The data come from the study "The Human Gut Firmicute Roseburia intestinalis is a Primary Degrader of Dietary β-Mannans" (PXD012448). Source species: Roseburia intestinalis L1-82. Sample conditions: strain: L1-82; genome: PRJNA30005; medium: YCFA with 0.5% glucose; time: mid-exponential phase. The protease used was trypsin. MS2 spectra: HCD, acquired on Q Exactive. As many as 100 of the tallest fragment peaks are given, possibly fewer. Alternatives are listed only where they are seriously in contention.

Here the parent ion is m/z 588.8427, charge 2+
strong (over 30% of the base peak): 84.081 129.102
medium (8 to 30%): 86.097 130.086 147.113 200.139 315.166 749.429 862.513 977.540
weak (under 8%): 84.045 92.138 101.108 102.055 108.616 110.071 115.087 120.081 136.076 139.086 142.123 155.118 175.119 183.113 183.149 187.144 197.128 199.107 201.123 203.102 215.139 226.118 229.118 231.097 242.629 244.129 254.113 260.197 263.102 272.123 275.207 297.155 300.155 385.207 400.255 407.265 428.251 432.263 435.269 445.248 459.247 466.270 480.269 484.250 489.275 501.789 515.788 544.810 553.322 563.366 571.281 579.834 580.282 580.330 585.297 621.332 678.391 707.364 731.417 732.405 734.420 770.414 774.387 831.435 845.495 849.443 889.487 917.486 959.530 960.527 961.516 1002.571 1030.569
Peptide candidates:
1. AKDLADRFIK | high, 99%
Modified residues: none
Chemical formula: C53H89N15O15
Theoretical neutral mass: 1175.6663 Da
Precursor error: +3.9 ppm
Explained intensity: 79%
Backbone bonds with an ion: 9 of 9
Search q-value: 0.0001
Taxon: Roseburia intestinalis
Measured neutral mass: 1175.671 Da
Assignments:
147.113	y1
260.197	y2
407.265	y3
563.366	y4
678.391	y5
749.429	y6
862.513	y7
977.540	y8
489.275	y8++
553.322	y9++
200.139	b2
315.166	b3
428.251	b4
770.414	b7
917.486	b8
459.247	b8++
1030.569	b9
515.788	b9++
129.102	y1-H2O
130.086	y1-NH3
731.417	y6-H2O
732.405	y6-NH3
845.495	y7-NH3
959.530	y8-H2O
480.269	y8-H2O++
544.810	y9-NH3++
183.113	b2-NH3
297.155	b3-H2O
400.255	a4
889.487	a8
1002.571	a9
579.834	p-H2O++
580.330	p-NH3++
201.123	DL-CO internal
229.118	DL internal
244.129	KD internal
300.155	DLA internal
84.081	imm. K-NH3
86.097	imm. L/I
101.108	imm. K
120.081	imm. F
960.527	y8-H2O isotope